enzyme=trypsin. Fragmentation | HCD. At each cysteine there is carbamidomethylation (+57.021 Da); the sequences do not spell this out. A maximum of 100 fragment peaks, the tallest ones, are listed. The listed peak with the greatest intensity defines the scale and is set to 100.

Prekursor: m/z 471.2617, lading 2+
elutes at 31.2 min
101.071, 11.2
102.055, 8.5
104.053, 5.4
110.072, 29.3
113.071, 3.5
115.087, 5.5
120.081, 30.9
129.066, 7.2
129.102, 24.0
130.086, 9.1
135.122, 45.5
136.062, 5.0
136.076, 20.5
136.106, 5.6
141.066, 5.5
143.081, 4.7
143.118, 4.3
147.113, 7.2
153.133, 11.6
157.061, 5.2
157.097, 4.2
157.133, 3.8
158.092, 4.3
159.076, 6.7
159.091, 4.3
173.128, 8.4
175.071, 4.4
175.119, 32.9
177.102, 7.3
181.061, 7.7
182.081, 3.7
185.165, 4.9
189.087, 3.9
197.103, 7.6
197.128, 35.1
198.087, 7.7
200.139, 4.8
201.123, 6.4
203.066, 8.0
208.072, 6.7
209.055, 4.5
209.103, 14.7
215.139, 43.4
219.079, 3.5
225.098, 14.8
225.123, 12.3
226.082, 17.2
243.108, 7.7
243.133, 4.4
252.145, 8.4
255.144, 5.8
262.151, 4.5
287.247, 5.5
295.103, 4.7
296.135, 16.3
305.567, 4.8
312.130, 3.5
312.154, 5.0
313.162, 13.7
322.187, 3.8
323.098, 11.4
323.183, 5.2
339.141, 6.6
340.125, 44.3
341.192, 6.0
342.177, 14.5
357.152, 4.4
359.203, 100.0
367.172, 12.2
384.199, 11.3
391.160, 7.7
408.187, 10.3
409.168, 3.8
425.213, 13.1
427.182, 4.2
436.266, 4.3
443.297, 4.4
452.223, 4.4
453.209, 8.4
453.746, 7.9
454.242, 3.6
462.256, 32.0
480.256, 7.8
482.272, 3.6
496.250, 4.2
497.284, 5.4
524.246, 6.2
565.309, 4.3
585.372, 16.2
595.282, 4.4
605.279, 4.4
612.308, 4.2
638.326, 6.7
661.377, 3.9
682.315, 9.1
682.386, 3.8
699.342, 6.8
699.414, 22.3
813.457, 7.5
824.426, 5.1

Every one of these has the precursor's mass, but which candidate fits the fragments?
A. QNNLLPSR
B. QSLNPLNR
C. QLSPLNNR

Which one? A, QNNLLPSR.

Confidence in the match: high, 99%
Peak assignments: 101.071 a_1+, 158.092 y_1-NH3+, 175.119 y_1+, 225.098 b_2-H2O+, 226.082 b_2-NH3+, 243.108 b_2+, 262.151 y_2+, 339.141 b_3-H2O+, 340.125 b_3-NH3+, 341.192 y_3-H2O+, 342.177 y_3-NH3+, 357.152 b_3+, 359.203 y_3+, 452.223 b_4-H2O+, 453.209 b_4-NH3+, 462.256 p-H2O++, 565.309 b_5-H2O+, 585.372 y_5+, 682.386 y_6-NH3+, 699.414 y_6+, 813.457 y_7+